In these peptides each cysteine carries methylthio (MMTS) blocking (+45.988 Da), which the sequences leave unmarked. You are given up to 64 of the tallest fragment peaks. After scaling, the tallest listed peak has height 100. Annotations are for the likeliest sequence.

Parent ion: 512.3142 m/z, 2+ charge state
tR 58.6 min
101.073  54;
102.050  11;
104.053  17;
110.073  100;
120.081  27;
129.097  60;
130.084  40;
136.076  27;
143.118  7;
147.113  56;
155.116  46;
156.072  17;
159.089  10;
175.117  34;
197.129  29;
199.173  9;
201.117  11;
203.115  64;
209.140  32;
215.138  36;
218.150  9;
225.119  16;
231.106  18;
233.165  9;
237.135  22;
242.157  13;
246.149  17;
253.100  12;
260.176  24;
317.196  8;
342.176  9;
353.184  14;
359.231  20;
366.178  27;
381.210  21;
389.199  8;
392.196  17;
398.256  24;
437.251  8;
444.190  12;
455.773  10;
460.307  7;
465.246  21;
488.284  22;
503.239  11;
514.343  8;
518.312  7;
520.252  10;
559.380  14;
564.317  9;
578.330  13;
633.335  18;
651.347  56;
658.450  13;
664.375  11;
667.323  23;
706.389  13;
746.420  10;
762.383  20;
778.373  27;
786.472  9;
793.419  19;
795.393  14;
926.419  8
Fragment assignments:
y1 +K 147.113
y5 559.380
y6 +V 658.450
y7^2 +H 398.256
y8^2 +D 455.773
b3 +LDH 366.178
b4 +V 465.246
b5 +V 564.317
b6 +S 651.347
y1-NH3 130.084
b6-H2O 633.335
b7-H2O 746.420
a4 437.251
immonium H 110.073
Match: LDHVVSIIK (99%)
Theoretical neutral mass: 1022.6124 Da
Bonds covered: 7 of 8
Organism: Gallus gallus
Measured neutral mass: 1022.614 Da
Residues whose order the peaks leave open: none
Another precursor seems to contribute: VMQFQGMGK (2+, m/z 513.25): y4 392.196, y5 520.252, y6 667.323, y8 926.419

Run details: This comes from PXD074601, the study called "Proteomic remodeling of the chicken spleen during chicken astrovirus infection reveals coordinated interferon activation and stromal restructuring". Sampled organism(s): Gallus gallus. Recorded for this sample: strain: specific-pathogen-free White Leghorn; material: spleen; time: 4 days post-infection. Proteolysis: trypsin. The mass spectrometer was Q Exactive.